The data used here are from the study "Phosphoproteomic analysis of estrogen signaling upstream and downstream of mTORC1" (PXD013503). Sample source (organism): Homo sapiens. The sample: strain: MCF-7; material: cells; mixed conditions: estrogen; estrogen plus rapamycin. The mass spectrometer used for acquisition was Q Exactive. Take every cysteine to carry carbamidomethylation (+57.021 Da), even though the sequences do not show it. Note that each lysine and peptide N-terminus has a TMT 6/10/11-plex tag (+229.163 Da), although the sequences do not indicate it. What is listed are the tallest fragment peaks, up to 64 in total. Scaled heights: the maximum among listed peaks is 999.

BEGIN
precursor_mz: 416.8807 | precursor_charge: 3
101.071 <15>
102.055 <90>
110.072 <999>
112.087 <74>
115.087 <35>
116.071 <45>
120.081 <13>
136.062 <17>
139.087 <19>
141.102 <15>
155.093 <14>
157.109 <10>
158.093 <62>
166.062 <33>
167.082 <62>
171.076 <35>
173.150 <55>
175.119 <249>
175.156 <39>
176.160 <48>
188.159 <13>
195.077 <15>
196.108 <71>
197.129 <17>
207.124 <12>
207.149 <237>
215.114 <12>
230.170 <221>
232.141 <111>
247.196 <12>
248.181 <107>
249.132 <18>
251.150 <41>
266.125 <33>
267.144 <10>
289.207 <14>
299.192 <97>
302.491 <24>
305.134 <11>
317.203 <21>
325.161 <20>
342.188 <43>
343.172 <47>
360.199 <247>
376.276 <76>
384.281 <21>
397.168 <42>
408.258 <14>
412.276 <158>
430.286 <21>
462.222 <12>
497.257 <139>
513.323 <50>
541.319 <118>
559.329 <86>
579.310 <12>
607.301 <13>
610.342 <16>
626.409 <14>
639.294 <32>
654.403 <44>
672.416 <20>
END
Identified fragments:
mz,ion
110.072,imm(H)
175.119,y1
360.199,y3
230.170,whole tag
412.276,b2-H3PO4
497.257,y4
541.319,b3-H3PO4
232.141,y2
102.055,imm(E)
112.087,imm(R-NH3)
158.093,y1-NH3
343.172,y3-NH3
654.403,b4-H3PO4
342.188,y3-H2O
397.168,b1
251.150,internal LH
266.125,internal HQ
639.294,b3
249.132,y4²⁺
610.342,y5
101.071,imm(Q)
215.114,y2-NH3
157.109,y1-H2O
Best candidate: S(+79.97)LELHQGR
Confidence: 99%
Modifications: phosphorylation on S1 | Formula: C47[13C]4H87N15[15N]O18P | Error: -1.9 ppm | Cleavages seen: 6 of 7 | Protein match: Constitutive coactivator of PPAR-gamma-like protein 2 (FAM120C, Q9NX05) | Residues: 1021-1028 | Species: Homo sapiens